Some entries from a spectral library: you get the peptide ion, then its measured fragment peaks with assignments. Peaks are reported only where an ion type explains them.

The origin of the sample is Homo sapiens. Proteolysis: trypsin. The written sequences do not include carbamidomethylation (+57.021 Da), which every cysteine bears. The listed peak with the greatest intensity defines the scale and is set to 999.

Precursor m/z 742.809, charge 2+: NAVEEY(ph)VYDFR
1200.460 <999> <y8>
650.269 <876> <y9^2>
1071.420 <648> <y7>
699.349 <559> <y5>
942.376 <485> <y6>
1182.455 <467> <y8-H2O>
285.153 <430> <b3>
600.275 <425> <y4>
591.723 <287> <y8-H2O^2>
437.214 <270> <y3>
322.185 <242> <y2>
414.197 <166> <b4>
536.212 <163> <y7^2>
600.734 <140> <y8^2>
543.241 <112> <b5>
358.161 <96> <internal VEE>
229.120 <94> <internal VE>
420.192 <81> <y3-NH3>
1299.536 <79> <y9>
682.323 <69> <y5-NH3>
768.260 <62> <b6-H2O>
373.079 <60> <internal EY(ph)>
Reliability: 0.99